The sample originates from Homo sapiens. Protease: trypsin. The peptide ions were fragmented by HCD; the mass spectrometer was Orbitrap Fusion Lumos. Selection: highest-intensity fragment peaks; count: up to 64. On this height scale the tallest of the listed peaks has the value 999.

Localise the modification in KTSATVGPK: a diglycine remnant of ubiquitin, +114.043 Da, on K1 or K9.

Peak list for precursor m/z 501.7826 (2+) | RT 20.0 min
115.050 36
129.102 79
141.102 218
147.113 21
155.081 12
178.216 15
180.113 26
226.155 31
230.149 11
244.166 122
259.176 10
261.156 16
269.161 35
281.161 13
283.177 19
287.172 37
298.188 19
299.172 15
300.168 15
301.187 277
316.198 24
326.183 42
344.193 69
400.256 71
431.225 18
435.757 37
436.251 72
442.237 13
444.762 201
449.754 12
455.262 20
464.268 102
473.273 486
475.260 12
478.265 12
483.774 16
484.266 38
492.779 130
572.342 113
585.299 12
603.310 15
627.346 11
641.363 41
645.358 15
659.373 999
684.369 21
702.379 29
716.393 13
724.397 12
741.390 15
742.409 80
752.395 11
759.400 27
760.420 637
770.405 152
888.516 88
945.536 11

The modification must be on K1, not on K9, to fit y3 at 301.187, y7 at 659.373 and y8 at 760.420. With the modification at K1, the peptide reads K[+114.0429]TSATVGPK.

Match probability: 0.99
Peaks accounted for:
* 129.102 = y1-H2O
* 147.113 = y1
* 155.081 = internal GP
* 226.155 = y2-H2O
* 244.166 = y2
* 283.177 = y3-H2O
* 301.187 = y3
* 316.198 = a2
* 326.183 = b2-H2O
* 344.193 = b2
* 400.256 = y4
* 431.225 = b3
* 492.779 = precursor-H2O²⁺
* 572.342 = y6
* 585.299 = b5-H2O
* 603.310 = b5
* 641.363 = y7-H2O
* 659.373 = y7
* 684.369 = b6-H2O
* 702.379 = b6
* 741.390 = b7-H2O
* 742.409 = y8-H2O
* 759.400 = b7
* 760.420 = y8